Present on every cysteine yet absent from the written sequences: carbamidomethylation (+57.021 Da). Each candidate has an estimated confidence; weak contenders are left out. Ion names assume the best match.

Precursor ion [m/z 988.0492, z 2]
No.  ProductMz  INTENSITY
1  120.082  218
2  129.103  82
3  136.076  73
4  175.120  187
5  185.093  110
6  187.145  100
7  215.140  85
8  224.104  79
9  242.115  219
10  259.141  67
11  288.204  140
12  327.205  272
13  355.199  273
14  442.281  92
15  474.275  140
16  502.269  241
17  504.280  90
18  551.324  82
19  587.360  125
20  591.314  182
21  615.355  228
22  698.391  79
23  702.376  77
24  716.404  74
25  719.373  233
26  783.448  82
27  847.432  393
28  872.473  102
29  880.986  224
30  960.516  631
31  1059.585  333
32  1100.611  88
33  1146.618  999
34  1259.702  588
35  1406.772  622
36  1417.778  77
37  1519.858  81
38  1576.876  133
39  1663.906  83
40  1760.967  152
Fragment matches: 175.120 = y1+ +R, 288.204 = y2+ +I, 504.280 = y4+ +SE, 591.314 = y5+ +S, 719.373 = y6+ +Q, 847.432 = y7+ +Q, 960.516 = y8+ +L, 1059.585 = y9+ +V, 1146.618 = y10+ +S, 1259.702 = y11+ +L, 1406.772 = y12+ +F, 1519.858 = y13+ +L, 1576.876 = y14+ +G, 1663.906 = y15+ +S, 1760.967 = y16+ +P, 880.986 = y16++, 215.140 = b2+ +LT, 716.404 = b7+, 872.473 = y16-NH3++, 551.324 = b6-H2O+, 698.391 = b7-H2O+, 187.145 = a2+, 185.093 = internal PS, 224.104 = internal PSG-H2O, 242.115 = internal PSG, 355.199 = internal PSGL, 502.269 = internal PSGLF, 615.355 = internal PSGLFL, 120.082 = imm(F)
Rank 1: LTPSGLFLSVLQQSSEIR
P(correct): 99%
Close rivals: none found
Chemical formula: C88H147N23O28
Monoisotopic mass: 1974.0786 Da
Error: +2.7 ppm
Explained intensity: 86%
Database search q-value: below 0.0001
Observed mass: 1974.084 Da
Residues the ladder does not order: L1-T2, S15-E16

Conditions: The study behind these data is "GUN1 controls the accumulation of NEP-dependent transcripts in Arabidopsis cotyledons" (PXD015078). Biological source: Arabidopsis thaliana. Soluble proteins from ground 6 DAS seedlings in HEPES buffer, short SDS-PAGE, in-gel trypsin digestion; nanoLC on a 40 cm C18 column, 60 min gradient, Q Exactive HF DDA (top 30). Peptides were generated by digestion with trypsin.